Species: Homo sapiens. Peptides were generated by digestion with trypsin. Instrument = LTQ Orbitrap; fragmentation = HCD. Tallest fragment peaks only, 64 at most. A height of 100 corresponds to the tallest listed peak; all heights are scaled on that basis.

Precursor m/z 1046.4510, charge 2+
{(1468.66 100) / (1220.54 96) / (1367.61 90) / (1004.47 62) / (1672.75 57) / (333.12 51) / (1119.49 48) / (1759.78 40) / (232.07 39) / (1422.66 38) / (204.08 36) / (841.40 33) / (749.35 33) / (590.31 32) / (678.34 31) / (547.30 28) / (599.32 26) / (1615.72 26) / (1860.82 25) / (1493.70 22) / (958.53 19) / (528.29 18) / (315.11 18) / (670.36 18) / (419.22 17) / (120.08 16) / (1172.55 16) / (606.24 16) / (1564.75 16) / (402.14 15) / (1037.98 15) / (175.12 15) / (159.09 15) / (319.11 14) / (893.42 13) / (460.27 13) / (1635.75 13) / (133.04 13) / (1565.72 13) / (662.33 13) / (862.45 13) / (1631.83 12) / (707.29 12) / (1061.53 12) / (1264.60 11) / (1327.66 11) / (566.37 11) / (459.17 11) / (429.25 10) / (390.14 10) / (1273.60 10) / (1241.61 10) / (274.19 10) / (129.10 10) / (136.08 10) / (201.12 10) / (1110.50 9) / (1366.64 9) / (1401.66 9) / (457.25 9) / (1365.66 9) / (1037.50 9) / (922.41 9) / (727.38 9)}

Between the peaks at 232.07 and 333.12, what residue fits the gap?
The residue matching the gap of 101.05 is threonine (T), residue mass 101.05.

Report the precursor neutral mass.
2090.887 Da [(m/z − 1.00728) × 2].

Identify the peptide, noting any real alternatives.
C[Carbamidomethyl]ATSGFTFTDYYMSWVR, probability 99%

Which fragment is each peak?
immonium F = 120.08, a1 = 133.04, immonium Y = 136.08, immonium W = 159.09, y1 = 175.12, a2 = 204.08, b2 = 232.07, y2 = 274.19, b3-H2O = 315.11, b3 = 333.12, b4-H2O = 402.14, b5-H2O = 459.17, y3 = 460.27, y4 = 547.30, b6-H2O = 606.24, y5 = 678.34, b7-H2O = 707.29, y6 = 841.40, y15-NH3(2+) = 922.41, y7 = 1004.47, y8 = 1119.49, y9 = 1220.54, y10 = 1367.61, y11 = 1468.66, y12 = 1615.72, y13 = 1672.75, y14 = 1759.78, y15 = 1860.82

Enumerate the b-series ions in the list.
b2 and b3.